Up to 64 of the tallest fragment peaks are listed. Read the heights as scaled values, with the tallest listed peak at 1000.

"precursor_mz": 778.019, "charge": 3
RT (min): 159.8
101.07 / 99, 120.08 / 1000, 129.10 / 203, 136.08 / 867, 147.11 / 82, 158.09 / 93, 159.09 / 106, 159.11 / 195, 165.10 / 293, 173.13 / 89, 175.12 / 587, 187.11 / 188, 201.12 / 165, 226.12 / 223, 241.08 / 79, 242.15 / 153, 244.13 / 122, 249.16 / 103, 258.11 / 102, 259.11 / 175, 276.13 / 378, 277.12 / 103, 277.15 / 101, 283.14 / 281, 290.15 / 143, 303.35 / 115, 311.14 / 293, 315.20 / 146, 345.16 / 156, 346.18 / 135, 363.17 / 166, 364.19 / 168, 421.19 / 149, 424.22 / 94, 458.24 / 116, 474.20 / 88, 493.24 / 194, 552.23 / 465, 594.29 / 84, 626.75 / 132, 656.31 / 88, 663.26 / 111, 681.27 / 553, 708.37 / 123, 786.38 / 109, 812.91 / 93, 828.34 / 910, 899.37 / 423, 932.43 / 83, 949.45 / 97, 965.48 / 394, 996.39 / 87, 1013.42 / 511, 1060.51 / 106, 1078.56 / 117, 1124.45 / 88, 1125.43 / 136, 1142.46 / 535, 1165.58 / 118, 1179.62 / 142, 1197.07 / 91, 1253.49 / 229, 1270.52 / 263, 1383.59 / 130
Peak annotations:
101.07  imm. Q
120.08  imm. F
136.08  imm. Y
158.09  y1-NH3+
173.13  SL-CO internal
175.12  y1+
201.12  SL internal
242.15  LQ internal
249.16  LY-CO internal
258.11  QE internal
259.11  b2-NH3+
276.13  b2+
277.12  FE internal
277.15  LY internal
283.14  YF-CO internal
290.15  y2+
311.14  YF internal
345.16  b3-H2O+
346.18  SLY-H2O internal
363.17  b3+
364.19  SLY internal
421.19  y3+
424.22  LYF internal
458.24  b4-H2O+
474.20  YFY internal
552.23  y4+
626.75  y10-H2O++
663.26  y5-H2O+
681.27  y5+
786.38  b6+
828.34  y6+
899.37  y7+
949.45  b7+
996.39  y8-NH3+
1013.42  y8+
1124.45  y9-H2O+
1125.43  y9-NH3+
1142.46  y9+
1253.49  y10-NH3+
1270.52  y10+
1383.59  y11+
Putative peptide: FQSLYFYLQENAFEMMDR (confidence 99%)
Formula: C107H150N24O31S2
Calculated mass: 2331.0340 Da
Bond coverage: 14 of 17
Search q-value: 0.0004
Precursor neutral mass: 2331.035 Da

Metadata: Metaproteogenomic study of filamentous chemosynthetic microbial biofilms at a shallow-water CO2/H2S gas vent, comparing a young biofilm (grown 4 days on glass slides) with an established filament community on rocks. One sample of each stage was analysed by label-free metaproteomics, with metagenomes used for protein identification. Sample details: organism: microbial mat metagenome (Epsilon- and Gammaproteobacteria); material: filamentous microbial biofilm; setting: shallow-water marine gas vent, about 3 m depth; extract: total protein, Laemmli buffer and urea, in-gel trypsin digest; method: label-free nanoLC-MS/MS, C18, Q Exactive HF, data-dependent acquisition. Enzyme: trypsin.